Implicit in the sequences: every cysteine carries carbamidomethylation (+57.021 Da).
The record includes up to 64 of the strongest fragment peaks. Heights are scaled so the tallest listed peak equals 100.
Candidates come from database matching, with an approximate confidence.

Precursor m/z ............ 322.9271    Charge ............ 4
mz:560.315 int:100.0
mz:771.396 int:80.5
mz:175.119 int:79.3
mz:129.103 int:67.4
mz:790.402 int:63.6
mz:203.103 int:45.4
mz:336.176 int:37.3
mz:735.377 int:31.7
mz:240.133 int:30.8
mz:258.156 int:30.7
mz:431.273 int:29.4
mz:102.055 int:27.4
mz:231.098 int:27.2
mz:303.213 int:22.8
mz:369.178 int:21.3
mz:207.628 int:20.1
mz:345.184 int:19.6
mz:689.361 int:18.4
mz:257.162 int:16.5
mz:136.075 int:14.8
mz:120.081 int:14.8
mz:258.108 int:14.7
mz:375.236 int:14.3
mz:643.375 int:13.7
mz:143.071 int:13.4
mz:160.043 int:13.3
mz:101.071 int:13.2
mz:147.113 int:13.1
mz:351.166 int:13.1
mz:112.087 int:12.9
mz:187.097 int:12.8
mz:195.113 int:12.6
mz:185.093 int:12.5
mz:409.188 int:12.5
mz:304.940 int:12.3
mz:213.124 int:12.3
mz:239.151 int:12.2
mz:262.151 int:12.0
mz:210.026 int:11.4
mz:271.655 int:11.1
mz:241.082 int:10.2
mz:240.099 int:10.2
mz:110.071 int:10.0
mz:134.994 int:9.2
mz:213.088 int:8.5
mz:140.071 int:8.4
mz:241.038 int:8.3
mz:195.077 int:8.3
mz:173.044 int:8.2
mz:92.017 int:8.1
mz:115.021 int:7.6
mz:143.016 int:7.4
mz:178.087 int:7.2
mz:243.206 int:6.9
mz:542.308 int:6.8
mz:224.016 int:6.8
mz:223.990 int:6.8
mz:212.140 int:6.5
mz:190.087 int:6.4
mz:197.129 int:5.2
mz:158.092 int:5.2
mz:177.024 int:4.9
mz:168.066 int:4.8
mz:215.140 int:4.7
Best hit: KQELTEEQKR
ID confidence: 99%
Modifications: none; Calculated monoisotopic mass: 1287.6783 Da; Mass error: +0.8 ppm; Cleavages seen: 7 of 9; Protein match: Plasma membrane iron permease (FTR1, P40088); Location: 343-352; Measured neutral mass: 1287.679 Da; Order not shown by the fragments: K1-Q2, E3-L4
Peak identities: [(175.119, "y1"), (303.213, "y2"), (431.273, "y3"), (560.315, "y4"), (689.361, "y5"), (345.184, "y5++"), (790.402, "y6"), (257.162, "b2"), (158.092, "y1-NH3"), (207.628, "y3-NH3++"), (542.308, "y4-H2O"), (271.655, "y4-H2O++"), (336.176, "y5-H2O++"), (239.151, "b2-H2O"), (240.133, "b2-NH3"), (120.081, "b2-H2O++"), (369.178, "b3-NH3"), (185.093, "b3-NH3++"), (197.129, "internal LT-H2O"), (203.103, "internal TE-CO"), (213.088, "internal TE-H2O"), (215.140, "internal LT"), (231.098, "internal TE"), (240.099, "internal QE-H2O"), (258.108, "internal QE"), (101.071, "Q immonium"), (102.055, "E immonium"), (112.087, "R-NH3 immonium")]

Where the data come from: Species listed for the study: Chlamydomonas reinhardtii and Saccharomyces cerevisiae. Sample details: material: cell lysate; medium: full medium with 2% glucose; extract: GFP-Trap co-immunoprecipitation, on-bead tryptic digest. Protease used: trypsin. The spectra were recorded on Q Exactive HF. Multiply charged fragments may be listed at their singly charged m/z, since the data were charge-deconvoluted.